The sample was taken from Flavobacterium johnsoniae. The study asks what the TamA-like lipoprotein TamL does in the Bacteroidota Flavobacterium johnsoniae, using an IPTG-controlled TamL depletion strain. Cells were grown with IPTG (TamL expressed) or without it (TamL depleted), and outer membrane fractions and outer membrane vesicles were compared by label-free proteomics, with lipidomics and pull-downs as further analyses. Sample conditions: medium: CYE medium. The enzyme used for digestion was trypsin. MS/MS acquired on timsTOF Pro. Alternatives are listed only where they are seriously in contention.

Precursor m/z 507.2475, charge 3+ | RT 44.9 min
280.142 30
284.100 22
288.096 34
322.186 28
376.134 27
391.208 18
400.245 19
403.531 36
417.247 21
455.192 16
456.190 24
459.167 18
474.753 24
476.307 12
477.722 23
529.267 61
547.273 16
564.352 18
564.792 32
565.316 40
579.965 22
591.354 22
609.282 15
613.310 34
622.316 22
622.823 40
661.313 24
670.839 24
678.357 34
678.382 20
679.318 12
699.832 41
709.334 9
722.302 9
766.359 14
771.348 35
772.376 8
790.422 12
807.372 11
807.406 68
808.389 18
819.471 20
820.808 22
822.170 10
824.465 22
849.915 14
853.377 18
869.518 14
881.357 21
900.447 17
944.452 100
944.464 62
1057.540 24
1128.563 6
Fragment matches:
ion	m/z
y6	807.406
y7	944.464
y8(2+)	529.267
y10-NH3(2+)	613.310
y5	678.357
y9(2+)	564.792
AIH internal	322.186
y8	1057.540
y3	417.247
y9	1128.563
Possible identities: {"NYNAIHENFEIR": 0.99}
PTMs: none
Share of listed intensity explained: 27%
Cleavages seen: 6 of 11
Precursor neutral mass: 1518.721 Da
Residues whose order the peaks leave open: N1-N3, N8-F9, E10-R12